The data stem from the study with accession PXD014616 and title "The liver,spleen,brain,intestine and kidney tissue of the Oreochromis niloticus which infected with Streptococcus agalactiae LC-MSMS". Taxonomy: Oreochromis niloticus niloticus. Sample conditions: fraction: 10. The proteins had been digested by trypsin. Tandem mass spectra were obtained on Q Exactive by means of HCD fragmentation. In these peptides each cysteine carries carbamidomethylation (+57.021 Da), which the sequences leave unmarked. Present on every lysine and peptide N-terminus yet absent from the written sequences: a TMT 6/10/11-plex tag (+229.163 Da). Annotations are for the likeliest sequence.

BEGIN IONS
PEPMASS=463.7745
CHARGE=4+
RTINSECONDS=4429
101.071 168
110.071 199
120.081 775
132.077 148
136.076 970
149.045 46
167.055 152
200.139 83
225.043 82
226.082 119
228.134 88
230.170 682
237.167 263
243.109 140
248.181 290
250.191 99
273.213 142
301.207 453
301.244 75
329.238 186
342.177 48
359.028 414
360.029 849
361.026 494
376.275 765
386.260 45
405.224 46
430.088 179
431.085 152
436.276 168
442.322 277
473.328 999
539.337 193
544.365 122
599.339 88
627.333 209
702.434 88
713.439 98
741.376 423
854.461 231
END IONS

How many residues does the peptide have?
It has 12 residues.

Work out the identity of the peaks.
y1 +K	376.275
y2 +P	473.328
y2^2	237.167
y3 +A	544.365
b1 +A	301.207
b3 +YY	627.333
b4 +N	741.376
b5 +L	854.461
a1	273.213
a2	436.276
a3	599.339
internal-NL-CO	200.139
internal-NL	228.134
internal-NQ	243.109
internal-NQV	342.177
immonium Q	101.071
immonium Y	136.076
whole tag	230.170

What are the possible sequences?
  AYYNLLNQVAPK: very strong

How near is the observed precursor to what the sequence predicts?
From the calculated m/z, 463.7738, an error of +1.6 ppm follows.

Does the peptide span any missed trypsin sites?
There are none.

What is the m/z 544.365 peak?
The peak at m/z 544.365 comes from y3, that is, the last 3 residues (APK), charge 1+.

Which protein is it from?
Lymphocyte cytosolic protein 1 (L-plastin) (LCP1, A0A669DPK6), residues 304 to 315.